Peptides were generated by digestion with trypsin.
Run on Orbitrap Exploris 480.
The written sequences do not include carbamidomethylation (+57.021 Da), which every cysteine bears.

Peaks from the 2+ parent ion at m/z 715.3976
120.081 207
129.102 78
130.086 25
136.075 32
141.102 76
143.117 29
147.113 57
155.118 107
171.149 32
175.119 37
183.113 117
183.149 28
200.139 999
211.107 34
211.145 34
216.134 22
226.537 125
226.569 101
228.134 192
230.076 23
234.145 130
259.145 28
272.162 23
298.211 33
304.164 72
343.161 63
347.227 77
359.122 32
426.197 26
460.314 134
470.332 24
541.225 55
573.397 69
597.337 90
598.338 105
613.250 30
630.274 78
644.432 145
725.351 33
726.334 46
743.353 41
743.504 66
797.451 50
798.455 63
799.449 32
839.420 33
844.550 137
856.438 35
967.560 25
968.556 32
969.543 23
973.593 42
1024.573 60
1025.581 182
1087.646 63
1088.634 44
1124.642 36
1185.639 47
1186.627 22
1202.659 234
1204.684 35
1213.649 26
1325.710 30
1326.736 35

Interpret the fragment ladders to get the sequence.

Converting the precursor at m/z 715.3976 (2+) to neutral mass gives 1428.781 Da.

y series from the C-terminal end, starting value H2O + H+ (19.018):
y1 147.113: +128.095 = K
y2 234.145: +87.032 = S
y3 347.227: +113.082 = L/I
y4 460.314: +113.087 = L/I
y5 573.397: +113.083 = L/I
y6 644.432: +71.035 = A
y7 743.504: +99.072 = V
y8 844.550: +101.046 = T
y9 973.593: +129.043 = E
y10 1087.646: +114.053 = N
y11 1202.659: +115.013 = D
Spacing between the final y ion and MH+: 227.13 = perhaps A + R, or L/I + N, or Q + V (order unknown)

b series read N-terminus first; origin at a proton (1.007):
b2 228.134: +227.127 = perhaps A + R, or L/I + N, or Q + V (order unknown)
b3 343.161: +115.027 = D

What the steps support is [227.127 Da]DNETVALLLSK; they leave the rest open. L = Leu or Ile.

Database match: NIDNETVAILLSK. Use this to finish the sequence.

The gap of 227.127 is NI, calculated 227.127.
The whole peptide comes to 1428.782 Da, against 1428.781 measured.

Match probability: 99%
What each peak is:
  129.102 y1-18
  130.086 y1-17
  147.113 y1
  200.139 a2
  211.107 b2-17
  216.134 y2-18
  228.134 b2
  230.076 internal DN
  234.145 y2
  272.162 internal TVA
  298.211 internal AIL
  343.161 b3
  347.227 y3
  359.122 internal DNE
  460.314 y4
  573.397 y5
  644.432 y6
  743.504 y7
  844.550 y8
  973.593 y9
  1087.646 y10
  1185.639 y11-17
  1202.659 y11
Looks chimeric with: VGFVGGLSIPPVER (2+), giving y1 175.119, b3 304.164, y5 597.337, y7 797.451, y9 967.560, y10 1024.573